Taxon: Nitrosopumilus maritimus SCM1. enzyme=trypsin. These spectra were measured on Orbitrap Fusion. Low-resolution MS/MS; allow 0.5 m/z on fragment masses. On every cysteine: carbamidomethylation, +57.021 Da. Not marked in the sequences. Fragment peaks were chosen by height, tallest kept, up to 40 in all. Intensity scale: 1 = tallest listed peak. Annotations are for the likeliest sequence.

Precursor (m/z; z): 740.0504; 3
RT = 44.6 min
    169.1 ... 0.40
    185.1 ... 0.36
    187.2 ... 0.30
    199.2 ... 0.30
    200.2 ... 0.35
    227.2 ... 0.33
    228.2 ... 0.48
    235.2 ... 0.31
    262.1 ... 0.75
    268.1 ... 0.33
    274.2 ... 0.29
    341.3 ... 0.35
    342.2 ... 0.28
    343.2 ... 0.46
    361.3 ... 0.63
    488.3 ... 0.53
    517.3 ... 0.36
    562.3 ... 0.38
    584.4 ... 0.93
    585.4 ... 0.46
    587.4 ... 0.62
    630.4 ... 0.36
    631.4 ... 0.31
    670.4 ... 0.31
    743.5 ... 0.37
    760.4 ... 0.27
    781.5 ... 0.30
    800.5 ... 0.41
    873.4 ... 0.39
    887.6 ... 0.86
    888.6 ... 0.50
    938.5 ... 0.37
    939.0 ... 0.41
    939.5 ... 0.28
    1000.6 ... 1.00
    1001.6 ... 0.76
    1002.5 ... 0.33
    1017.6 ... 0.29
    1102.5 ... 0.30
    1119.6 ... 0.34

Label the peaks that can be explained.
1000.6  y9
887.6  y8
1001.6  y9 13C
262.1  b2
361.3  b3
587.4  y5
488.3  y4
888.6  y8 13C
343.2  b3-H2O
800.5  y7
873.4  y16++
1119.6  b10

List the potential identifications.
FNVIQGDCNAVISNVVNNIK
Estimated confidence: 99%
Next best: -